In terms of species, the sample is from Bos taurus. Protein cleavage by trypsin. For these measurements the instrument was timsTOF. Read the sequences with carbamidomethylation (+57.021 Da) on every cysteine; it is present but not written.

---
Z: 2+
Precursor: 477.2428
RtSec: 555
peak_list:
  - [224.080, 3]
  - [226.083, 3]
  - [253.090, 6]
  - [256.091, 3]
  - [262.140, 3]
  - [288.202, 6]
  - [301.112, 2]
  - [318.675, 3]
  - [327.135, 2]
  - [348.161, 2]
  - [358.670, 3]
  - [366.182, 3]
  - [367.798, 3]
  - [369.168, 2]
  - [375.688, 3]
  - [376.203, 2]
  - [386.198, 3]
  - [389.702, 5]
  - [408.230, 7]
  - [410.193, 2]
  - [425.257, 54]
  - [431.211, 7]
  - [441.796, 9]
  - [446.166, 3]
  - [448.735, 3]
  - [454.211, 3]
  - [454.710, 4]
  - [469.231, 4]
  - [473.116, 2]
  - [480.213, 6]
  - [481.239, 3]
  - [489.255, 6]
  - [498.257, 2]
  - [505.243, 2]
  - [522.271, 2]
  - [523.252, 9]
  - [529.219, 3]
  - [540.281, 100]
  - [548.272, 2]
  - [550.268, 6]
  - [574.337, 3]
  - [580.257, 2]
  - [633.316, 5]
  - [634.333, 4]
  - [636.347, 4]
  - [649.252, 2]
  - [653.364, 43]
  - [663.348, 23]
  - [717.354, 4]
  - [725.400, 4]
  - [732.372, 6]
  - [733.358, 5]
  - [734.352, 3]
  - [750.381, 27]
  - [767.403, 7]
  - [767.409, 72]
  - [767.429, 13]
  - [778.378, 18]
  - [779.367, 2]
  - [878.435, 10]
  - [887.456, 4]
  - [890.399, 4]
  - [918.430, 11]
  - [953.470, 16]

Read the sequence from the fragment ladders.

Given a precursor m/z of 477.2428 and a charge of 2+, the neutral mass equals 952.471 Da.

We read the y series from the C-terminus, starting from water plus a proton (19.018):
y2 288.202: +269.184 = a gap (could be L/I + R, in either order)
y3 425.257: +137.055 = H
y4 540.281: +115.024 = D
y5 653.364: +113.083 = L/I
y6 767.409: +114.045 = N
The whole peptide (MH+) lies 186.07 above the last y ion, matching a gap (could be W, or A + D, or E + G, in either order)

b series read N-terminus first; origin at a proton (1.007):
b? 301.112: +300.105 = a gap (could be H + Y, or N + W, in either order)
b? 529.219: +228.107 = a gap (could be D + L/I, or E + V, or M + P, in either order)
b? 779.367: +250.148 = a gap (could be H + L/I, in either order)
Between the last b ion and the whole peptide (MH+ - H2O): 156.10 = R

b 779.367 plus y 288.202 differs from the neutral mass plus two protons by 113.08 = L/I

Combined: (186.07 Da)NLDHLR. These steps give only the mass of each gap. L is written for L/I.

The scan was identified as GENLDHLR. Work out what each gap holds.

The gap of 186.07 is GE, calculated 186.064.
The whole peptide comes to 952.473 Da, against 952.471 measured.

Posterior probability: 0.99
Fragment annotation: int DH 253.090; y4-NH3++ 262.140; y2+ 288.202; b3+ 301.112; y5-NH3++ 318.675; y6-NH3++ 375.688; y3-NH3+ 408.230; y3+ 425.257; y7++ 448.735; int NLDH 480.213; y4-H2O+ 522.271; y4-NH3+ 523.252; b5+ 529.219; y4+ 540.281; y5-NH3+ 636.347; b6-NH3+ 649.252; y5+ 653.364; y6-NH3+ 750.381; y6+ 767.409; b7+ 779.367; y7-H2O+ 878.435; prec+ 953.470